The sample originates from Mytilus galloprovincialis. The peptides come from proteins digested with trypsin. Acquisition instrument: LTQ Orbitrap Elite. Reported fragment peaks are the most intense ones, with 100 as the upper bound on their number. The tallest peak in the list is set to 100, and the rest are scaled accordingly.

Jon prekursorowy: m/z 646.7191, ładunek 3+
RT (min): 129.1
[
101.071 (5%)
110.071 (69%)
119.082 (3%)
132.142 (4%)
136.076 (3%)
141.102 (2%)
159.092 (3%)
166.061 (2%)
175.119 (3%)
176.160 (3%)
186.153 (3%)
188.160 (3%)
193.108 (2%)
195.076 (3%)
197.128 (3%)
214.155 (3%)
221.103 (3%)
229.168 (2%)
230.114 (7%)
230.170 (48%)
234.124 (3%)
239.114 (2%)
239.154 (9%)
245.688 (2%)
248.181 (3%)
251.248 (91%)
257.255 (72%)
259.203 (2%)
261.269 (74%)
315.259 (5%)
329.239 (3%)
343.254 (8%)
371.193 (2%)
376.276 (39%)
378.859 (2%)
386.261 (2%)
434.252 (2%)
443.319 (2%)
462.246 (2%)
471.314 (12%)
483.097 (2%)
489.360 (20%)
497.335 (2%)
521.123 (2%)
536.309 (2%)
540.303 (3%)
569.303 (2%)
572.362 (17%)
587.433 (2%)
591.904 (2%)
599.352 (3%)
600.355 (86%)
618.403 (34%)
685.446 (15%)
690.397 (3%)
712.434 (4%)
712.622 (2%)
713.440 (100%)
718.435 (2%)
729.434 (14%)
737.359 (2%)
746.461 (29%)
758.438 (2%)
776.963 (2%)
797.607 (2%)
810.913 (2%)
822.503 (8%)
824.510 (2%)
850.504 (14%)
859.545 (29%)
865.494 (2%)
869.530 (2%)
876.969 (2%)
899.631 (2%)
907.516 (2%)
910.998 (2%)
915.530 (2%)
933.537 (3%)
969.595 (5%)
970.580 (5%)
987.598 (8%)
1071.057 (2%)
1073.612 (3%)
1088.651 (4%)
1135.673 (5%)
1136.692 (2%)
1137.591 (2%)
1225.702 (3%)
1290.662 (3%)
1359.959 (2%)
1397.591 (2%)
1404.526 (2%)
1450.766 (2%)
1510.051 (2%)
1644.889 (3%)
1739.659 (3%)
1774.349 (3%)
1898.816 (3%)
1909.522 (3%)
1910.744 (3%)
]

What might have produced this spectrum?
[TMT6plex]-LQELHTQLQELK[TMT6plex]
Assignment confidence: firm, 99%

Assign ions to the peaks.
376.276 (y1), 489.360 (y2), 618.403 (y3), 746.461 (y4), 859.545 (y5), 987.598 (y6), 1088.651 (y7), 1225.702 (y8), 343.254 (b1), 471.314 (b2), 600.355 (b3), 713.440 (b4), 850.504 (b5), 540.303 (b7(2+)), 729.434 (y4-NH3), 969.595 (y6-H2O), 970.580 (y6-NH3), 933.537 (b6-H2O), 315.259 (a1), 443.319 (a2), 572.362 (a3), 685.446 (a4), 822.503 (a5), 221.103 (internal HT-H2O), 230.114 (internal TQ), 239.114 (internal HT), 371.193 (internal QEL), 101.071 (imm Q), 110.071 (imm H), 230.170 (tag ion)

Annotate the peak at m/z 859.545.
m/z 859.545 is y5: the last 5 residues (LQELK), charge 1+.